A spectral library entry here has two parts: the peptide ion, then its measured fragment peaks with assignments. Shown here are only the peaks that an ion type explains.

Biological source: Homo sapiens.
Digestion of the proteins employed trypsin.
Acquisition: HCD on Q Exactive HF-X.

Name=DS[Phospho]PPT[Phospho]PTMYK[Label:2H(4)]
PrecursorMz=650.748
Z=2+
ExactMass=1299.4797
|MZ|abundance|ion|
|:---|:---|:---|
|282.109|20|b3-H3PO4|
|314.203|30|y2|
|376.128|9|internal PPT[Phospho]|
|445.245|9|y3|
|460.747|10|y8-H3PO4++|
|509.738|29|y8++|
|601.760|24|prec-H3PO4++|
|625.335|7|y5-H2O|
|643.343|66|y5|
|726.380|18|y6-H3PO4|
|823.433|100|y7-H3PO4|
|903.405|8|y7-H2O|
|921.409|66|y7|
//
Reliability: very high

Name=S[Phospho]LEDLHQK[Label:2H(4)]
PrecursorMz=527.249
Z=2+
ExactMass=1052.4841
|MZ|abundance|ion|
|:---|:---|:---|
|253.095|11|a2|
|261.188|12|y2-H2O|
|262.169|18|y2-NH3|
|279.198|10|y2|
|312.155|29|b3-H3PO4|
|366.179|9|internal DLH|
|378.199|15|y6-H2O++|
|416.256|18|y3|
|427.181|14|b4-H3PO4|
|478.265|100|prec-H3PO4++|
|529.338|15|y4|
|627.333|7|y5-NH3|
|644.367|35|y5|
|677.327|12|b6-H3PO4|
|755.397|14|y6-H2O|
|773.412|42|y6|
|886.482|8|y7|
//
Reliability: very high